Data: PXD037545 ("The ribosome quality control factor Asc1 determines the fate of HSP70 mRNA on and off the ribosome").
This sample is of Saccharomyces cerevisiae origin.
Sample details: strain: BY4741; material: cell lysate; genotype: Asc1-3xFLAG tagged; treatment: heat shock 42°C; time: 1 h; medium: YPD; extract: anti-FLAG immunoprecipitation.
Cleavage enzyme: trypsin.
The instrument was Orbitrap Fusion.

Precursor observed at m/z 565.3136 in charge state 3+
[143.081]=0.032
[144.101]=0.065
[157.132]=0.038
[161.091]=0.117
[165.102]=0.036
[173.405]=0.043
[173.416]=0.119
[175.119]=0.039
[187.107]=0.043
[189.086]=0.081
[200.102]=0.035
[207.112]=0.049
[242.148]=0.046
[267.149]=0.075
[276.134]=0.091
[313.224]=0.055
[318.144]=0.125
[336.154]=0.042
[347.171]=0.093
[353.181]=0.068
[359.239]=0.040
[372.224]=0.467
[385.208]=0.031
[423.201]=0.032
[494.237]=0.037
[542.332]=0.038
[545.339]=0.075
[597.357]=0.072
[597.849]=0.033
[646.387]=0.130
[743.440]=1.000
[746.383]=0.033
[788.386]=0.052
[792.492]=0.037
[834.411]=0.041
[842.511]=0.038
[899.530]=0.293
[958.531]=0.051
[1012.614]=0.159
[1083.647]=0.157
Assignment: TSFFQALGVPTK[+58.0055]IAR
Confidence: 0.75
Runners-up: other (prob. 0.25)
Neutral mass: 1692.919 Da
Interpreted peaks:
- a2, 161.091
- y1, 175.119
- b2, 189.086
- int. QA, 200.102
- int. ALG, 242.148
- int. FQ, 276.134
- b3-H2O, 318.144
- b3, 336.154
- int. FQA, 347.171
- y3, 359.239
- y6++, 372.224
- int. PTK[+58.0055], 385.208
- int. FFQ, 423.201
- int. FFQA, 494.237
- y10++, 542.332
- y4, 545.339
- y11-H2O++, 597.357
- y11-NH3++, 597.849
- y5, 646.387
- y6, 743.440
- b8-H2O, 834.411
- y7, 842.511
- y8, 899.530
- y9, 1012.614
- y10, 1083.647